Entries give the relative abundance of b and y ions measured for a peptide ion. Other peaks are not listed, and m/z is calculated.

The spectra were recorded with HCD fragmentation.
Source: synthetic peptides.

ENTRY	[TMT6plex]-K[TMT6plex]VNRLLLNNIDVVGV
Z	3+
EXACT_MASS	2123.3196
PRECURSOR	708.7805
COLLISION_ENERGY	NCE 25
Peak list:
1004.128  0.121 b14++
975.617  0.431 b13++
926.083  1.000 b12++
876.548  0.569 b11++
819.035  0.121 b10++
762.493  0.034 b9++
705.471  0.017 b8++
648.450  0.017 b7++
591.908  0.017 b6++
373.245  0.017 y4
274.176  0.190 y3
175.108  0.241 y2
118.086  0.034 y1

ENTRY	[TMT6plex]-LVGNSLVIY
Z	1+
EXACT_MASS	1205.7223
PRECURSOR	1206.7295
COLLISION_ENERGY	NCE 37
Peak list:
1025.656  0.050 b8
912.572  0.340 b7
813.503  0.710 b6
700.419  1.000 b5
613.387  0.570 b4
499.344  0.260 b3
442.323  0.490 b2
343.254  0.890 b1

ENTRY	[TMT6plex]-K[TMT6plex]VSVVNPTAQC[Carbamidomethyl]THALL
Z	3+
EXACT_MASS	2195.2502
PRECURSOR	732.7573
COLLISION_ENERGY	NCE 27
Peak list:
1225.599  0.061 y11
1111.556  0.121 y10
1085.708  0.091 b6
971.665  0.061 b5
913.456  0.061 y8
872.495  0.242 b12++
821.971  0.121 b11++
741.956  0.212 b10++
714.360  0.061 y6
677.927  0.273 b9++
591.884  0.061 b7++
556.282  0.121 y10++
554.330  0.030 y5
543.358  1.000 b6++
486.336  0.515 b5++
453.282  0.151 y4
436.802  0.333 b4++
387.268  0.151 b3++
343.752  0.061 b2++
294.218  0.030 b1++

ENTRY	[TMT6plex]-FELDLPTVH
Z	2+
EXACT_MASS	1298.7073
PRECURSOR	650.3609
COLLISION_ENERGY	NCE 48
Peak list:
944.529  0.020 b6
847.476  0.080 b5
734.392  1.000 b4
619.365  0.110 b3
506.281  0.310 b2
453.246  0.010 y4
377.239  0.120 b1
255.145  0.040 y2
156.077  0.650 y1